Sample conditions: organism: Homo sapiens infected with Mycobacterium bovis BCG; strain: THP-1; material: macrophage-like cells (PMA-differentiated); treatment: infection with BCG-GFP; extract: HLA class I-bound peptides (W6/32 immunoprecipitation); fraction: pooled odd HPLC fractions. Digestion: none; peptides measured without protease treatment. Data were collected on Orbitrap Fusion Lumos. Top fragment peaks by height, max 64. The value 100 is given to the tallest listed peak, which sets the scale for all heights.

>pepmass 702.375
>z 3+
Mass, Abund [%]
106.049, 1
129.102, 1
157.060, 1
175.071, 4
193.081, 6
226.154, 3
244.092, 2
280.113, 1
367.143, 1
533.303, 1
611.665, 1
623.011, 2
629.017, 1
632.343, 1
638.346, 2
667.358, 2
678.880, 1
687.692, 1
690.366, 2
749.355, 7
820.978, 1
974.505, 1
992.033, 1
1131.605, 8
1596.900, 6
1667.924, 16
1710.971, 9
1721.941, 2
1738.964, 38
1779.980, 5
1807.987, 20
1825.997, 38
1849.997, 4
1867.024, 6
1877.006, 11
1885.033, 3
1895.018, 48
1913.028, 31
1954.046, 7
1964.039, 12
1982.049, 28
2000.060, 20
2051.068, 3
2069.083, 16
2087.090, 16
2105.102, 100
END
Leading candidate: GFREGTTPKPKRAAVAASSSS [90%]
Theoretical neutral mass: 2104.1025 Da
Intensity explained: 80%
Cleavages seen: 8 of 20
Order not shown by the fragments: G1-T7, P8-K9, P10-V15
Annotated peaks:
m/z 106.049: y1
m/z 175.071: y2-H2O
m/z 193.081: y2
m/z 226.154: int. PK
m/z 280.113: y3
m/z 367.143: y4
m/z 678.880: y14^2+
m/z 749.355: b7
m/z 974.505: b9
m/z 1131.605: y12
m/z 1596.900: b15
m/z 1667.924: b16
m/z 1710.971: a17
m/z 1721.941: b17-NH3
m/z 1738.964: b17
m/z 1807.987: b18-H2O
m/z 1825.997: b18
m/z 1885.033: a19
m/z 1895.018: b19-H2O
m/z 1913.028: b19
m/z 1982.049: b20-H2O
m/z 2000.060: b20
m/z 2105.102: prec